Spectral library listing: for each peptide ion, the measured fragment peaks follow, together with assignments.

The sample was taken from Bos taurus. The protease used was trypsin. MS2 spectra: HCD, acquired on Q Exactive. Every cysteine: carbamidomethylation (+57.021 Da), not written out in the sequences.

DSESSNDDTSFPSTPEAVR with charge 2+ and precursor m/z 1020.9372
175.1193	6	y1
215.8061	4	?
215.8280	42	?
223.7396	2	?
240.6319	2	?
257.4283	2	?
274.1881	3	y2
303.9926	12	?
314.0991	5	b3-H2O
332.1105	4	b3
345.2231	4	y3
571.3203	31	y5
571.3993	3	?
672.3701	5	y6
759.4053	5	y7
788.2791	3	?
797.5910	5	?
849.4854	3	?
856.4525	100	y8
875.4645	4	?
906.3693	4	?
951.3199	3	b9
1003.3216	4	?
1003.5197	12	y9
1090.5630	14	y10
1137.5844	4	?
1150.4261	3	?
1167.4132	6	b11-H2O
1185.4380	5	b11
1191.6049	7	y11
1306.6394	6	y12
1421.6422	4	y13
1535.7219	4	y14
1622.7666	4	?
Assignment confidence: 99%

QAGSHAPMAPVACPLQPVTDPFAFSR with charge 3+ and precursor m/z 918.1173
147.1127	5	?
169.1340	7	internal-PV-CO
175.1191	3	y1
183.1493	10	internal-PL-CO
197.1282	6	internal-PV
211.1443	12	internal-PL
215.7372	20	?
228.1705	6	?
234.1450	6	?
244.1657	8	?
262.1518	4	y2
268.1652	5	internal-APV
276.1337	4	?
303.9859	6	?
339.2025	32	internal-PLQ
350.1353	4	?
371.1749	7	internal-CPL
428.1972	4	internal-PVAC
447.2574	7	?
474.7224	6	b10²⁺
499.2357	6	internal-CPLQ
524.2582	9	b11²⁺
535.2294	5	b6-NH3
552.2500	9	b6
559.7783	8	b12²⁺
560.3407	5	?
568.2853	3	?
568.7888	10	y10²⁺
594.2850	6	?
623.8110	7	y11-H2O²⁺
639.7941	6	b13²⁺
724.3782	44	y6
729.3697	6	y13-NH3²⁺
737.8896	4	y13²⁺
738.3901	6	y13²⁺ 13C
766.3845	4	?
787.4123	3	?
809.3885	3	y14-NH3²⁺
817.9058	3	y14²⁺
833.3828	4	b9-H2O
834.3597	12	b9-NH3
839.4026	6	y7
851.3842	18	b9
940.4469	10	y8
1024.4905	4	?
1030.4747	4	b11-NH3
1039.5065	5	y9
1047.5056	6	b11
1101.5283	6	b12-NH3
1118.5453	13	b12
1119.5344	9	y10-NH3
1120.5527	4	?
1129.5990	5	?
1136.5743	100	y10
1153.5477	4	?
1188.5698	3	?
1233.5544	3	?
1247.6127	9	y11-NH3
1257.6636	3	?
1261.5457	10	b13-NH3
1264.6338	12	y11
1278.5690	18	b13
1474.7662	13	y13
1599.7299	4	b16-NH3
Assignment confidence: 99%